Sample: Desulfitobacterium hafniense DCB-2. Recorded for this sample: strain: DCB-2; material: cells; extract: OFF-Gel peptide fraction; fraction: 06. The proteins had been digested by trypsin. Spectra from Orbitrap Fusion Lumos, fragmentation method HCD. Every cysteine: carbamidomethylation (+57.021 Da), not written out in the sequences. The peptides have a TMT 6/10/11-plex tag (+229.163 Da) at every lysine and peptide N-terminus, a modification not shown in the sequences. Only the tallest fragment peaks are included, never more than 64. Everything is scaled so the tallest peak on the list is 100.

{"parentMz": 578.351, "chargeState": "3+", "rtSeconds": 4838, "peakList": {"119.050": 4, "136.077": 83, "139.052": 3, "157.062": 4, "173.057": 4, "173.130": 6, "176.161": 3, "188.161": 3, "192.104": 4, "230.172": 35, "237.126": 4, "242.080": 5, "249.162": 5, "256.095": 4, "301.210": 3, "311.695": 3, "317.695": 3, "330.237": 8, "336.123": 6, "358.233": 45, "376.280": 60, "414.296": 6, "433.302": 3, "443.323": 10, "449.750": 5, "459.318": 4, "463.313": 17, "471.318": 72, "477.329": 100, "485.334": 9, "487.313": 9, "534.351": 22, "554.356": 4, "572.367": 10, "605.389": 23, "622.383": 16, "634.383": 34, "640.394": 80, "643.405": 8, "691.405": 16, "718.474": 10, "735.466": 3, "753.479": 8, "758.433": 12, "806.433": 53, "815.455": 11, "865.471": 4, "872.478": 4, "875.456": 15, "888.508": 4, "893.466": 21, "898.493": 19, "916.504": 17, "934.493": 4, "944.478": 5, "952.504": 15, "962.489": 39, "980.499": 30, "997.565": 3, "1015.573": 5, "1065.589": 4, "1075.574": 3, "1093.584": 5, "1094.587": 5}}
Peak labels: y1 (376.280); whole tag (230.172); y4 (605.389); y3 (534.351); b8-H2O (898.493); b8 (916.504); y2 (463.313); b6 (758.433); b7 (815.455); y5 (718.474); b4 (572.367); b3 (485.334); b5 (643.405); b2 (414.296); b9 (1015.573); a8 (888.508); b4-H2O (554.356); b1 (301.210); b9-H2O (997.565)
ID: AIASADGTVIAASK (near certain, 99%)
Share of listed intensity explained: 27%; Bond coverage: 13 of 13; Protein's organism: Desulfitobacterium hafniense; Order not shown by the fragments: none
Probable co-eluting peptide: QIYGDSSLYTK (3+, m/z 578.33): b2 (471.318); y2 (477.329); b3 (634.383); y3 (640.394); b4 (691.405); y4 (753.479); b5 (806.433); b6 (893.466); b7 (980.499); b8 (1093.584)